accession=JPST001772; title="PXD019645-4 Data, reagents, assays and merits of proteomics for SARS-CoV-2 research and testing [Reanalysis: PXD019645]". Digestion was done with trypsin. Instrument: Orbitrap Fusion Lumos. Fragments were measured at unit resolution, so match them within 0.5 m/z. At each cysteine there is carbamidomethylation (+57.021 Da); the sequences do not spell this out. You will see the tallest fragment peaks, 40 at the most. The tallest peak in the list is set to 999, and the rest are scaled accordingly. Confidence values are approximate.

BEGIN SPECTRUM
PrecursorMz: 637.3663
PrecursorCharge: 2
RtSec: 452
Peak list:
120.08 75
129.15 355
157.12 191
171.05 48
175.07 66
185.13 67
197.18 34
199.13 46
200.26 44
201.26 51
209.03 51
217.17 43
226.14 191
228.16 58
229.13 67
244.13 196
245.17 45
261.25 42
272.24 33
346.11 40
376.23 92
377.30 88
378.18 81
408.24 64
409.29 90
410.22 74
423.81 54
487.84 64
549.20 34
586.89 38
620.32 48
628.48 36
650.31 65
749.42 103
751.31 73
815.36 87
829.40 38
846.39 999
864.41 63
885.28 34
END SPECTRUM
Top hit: ALDKPVTVQFR
Match confidence: 99%
Monoisotopic mass: 1272.7190 Da | Matched intensity: 46% | Bonds covered: 7 of 10 | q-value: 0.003 | Neutral mass: 1272.718 Da
Peak annotations:
846.39: y7
157.12: a2
749.42: y6
120.08: imm(F)
185.13: b2
175.07: y1
650.31: y5
487.84: y8^2
423.81: y7^2
829.40: y7-NH3
628.48: prec-H2O^2
549.20: y4
272.24: a3